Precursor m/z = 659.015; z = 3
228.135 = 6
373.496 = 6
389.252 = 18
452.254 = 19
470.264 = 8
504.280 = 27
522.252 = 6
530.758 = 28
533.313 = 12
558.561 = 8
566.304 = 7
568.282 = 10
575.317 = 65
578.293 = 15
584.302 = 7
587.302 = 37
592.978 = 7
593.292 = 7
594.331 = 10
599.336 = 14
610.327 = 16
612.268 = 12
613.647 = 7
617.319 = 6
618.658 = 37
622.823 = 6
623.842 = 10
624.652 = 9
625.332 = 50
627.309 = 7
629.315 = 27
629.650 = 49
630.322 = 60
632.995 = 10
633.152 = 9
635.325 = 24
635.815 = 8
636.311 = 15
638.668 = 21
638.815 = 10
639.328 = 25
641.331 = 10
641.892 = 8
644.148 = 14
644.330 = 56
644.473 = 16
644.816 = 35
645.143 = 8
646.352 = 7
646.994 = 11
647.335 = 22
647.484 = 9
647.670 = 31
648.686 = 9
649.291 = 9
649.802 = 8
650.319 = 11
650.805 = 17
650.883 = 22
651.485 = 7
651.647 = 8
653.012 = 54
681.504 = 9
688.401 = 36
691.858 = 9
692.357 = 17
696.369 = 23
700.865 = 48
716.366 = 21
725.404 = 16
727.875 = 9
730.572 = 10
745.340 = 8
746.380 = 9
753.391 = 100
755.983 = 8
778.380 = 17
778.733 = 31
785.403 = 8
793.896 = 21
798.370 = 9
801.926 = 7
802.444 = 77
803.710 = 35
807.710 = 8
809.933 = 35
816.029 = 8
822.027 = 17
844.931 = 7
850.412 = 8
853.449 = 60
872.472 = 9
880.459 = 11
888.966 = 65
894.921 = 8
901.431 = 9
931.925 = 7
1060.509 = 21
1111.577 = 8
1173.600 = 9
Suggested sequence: unknown
Neutral mass: 1974.023 Da

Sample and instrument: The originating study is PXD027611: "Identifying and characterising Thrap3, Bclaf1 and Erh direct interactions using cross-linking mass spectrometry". The sample was prepared from Mus musculus. Experimental condition: strain: mouse embryonic stem cells; material: nuclear extract; treatment: DSSO cross-linking; extract: anti-ARID1A immunoprecipitation, high-pH reversed-phase fractionated. Enzyme: trypsin. The fragmentation method was CID, and the measurements were made on Orbitrap Fusion Lumos.